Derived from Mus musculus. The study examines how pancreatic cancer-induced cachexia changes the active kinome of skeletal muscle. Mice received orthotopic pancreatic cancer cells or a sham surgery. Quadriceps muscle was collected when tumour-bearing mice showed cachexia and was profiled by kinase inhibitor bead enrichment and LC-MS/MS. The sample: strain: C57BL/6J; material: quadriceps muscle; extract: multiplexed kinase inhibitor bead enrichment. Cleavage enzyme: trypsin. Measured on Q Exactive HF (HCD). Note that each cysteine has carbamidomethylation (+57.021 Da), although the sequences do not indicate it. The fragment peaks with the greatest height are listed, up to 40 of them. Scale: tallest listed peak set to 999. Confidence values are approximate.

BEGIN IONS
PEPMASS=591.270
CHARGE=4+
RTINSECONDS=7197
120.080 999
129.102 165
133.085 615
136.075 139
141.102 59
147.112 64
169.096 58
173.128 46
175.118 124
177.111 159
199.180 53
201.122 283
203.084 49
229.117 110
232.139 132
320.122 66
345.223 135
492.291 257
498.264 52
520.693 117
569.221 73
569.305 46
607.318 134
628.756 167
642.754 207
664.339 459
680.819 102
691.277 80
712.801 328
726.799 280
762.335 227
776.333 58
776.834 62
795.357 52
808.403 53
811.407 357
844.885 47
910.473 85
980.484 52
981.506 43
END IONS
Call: VEESTQVGGDPFPAVFGDFLGR plus a calcium ion in place of two protons (+37.947 Da), site not determined (prob. 0.90)
Organism: Mus musculus; Observed mass: 2361.051 Da
Fragment ions:
* 120.080 = F immonium
* 141.102 = int. PA-CO
* 169.096 = int. PA
* 175.118 = y1+
* 201.122 = a2+
* 229.117 = b2+
* 232.139 = y2+
* 320.122 = int. FGD
* 345.223 = y3+
* 492.291 = y4+
* 607.318 = y5+
* 664.339 = y6+
* 795.357 = y15++
* 811.407 = y7+
* 844.885 = y16++
* 910.473 = y8+
* 981.506 = y9+